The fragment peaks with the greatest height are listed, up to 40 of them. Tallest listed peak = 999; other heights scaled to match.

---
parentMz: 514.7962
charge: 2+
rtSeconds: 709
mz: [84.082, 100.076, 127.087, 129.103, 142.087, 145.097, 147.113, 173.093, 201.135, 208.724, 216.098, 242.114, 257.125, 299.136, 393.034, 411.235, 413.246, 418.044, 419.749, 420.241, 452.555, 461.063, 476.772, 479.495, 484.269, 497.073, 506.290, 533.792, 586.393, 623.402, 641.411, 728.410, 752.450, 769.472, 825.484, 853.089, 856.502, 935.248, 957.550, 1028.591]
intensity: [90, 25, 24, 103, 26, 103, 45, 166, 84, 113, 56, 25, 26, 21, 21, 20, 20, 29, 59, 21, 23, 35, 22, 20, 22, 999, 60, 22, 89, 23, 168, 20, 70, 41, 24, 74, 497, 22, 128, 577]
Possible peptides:
- ATSQQPLRK | confident
Mods: none
Molecular formula: C43H77N15O14
Calculated mass: 1027.5774 Da
Cleavages seen: 5 of 8
Protein: Septin-8 (SEPTIN8, Q92599)
Observed mass: 1027.578 Da
Residues whose order the peaks leave open: Q5-R8
Assignments: 1028.591 (precursor+), 856.502 (y7+), 641.411 (y5+), 173.093 (b2+), 957.550 (y8+), 145.097 (a2+), 129.103 (y1-H2O+), 84.082 (immonium K-NH3), 752.450 (y6-NH3+), 419.749 (y7-H2O++), 147.113 (y1+), 769.472 (y6+), 242.114 (b3-H2O+), 420.241 (y7-NH3++)

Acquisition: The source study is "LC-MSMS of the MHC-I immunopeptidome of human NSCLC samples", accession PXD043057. Sample: Homo sapiens. Proteogenomic study of the MHC class I immunopeptidome of primary non-small cell lung cancer tumors, using sample-specific RNA-seq databases to identify MHC I-associated peptides and classify them as mutated or unmutated tumor antigens. All runs are tumor samples from individual patients, some injected twice, with no treatment or control groups. Experimental condition: material: lung tumor tissue; clinical group: non-small cell lung carcinoma; extract: MHC class I immunoprecipitation (W6/32), eluted peptides. Which protease was used? None; the peptides were measured undigested. Recorded on orbitrap.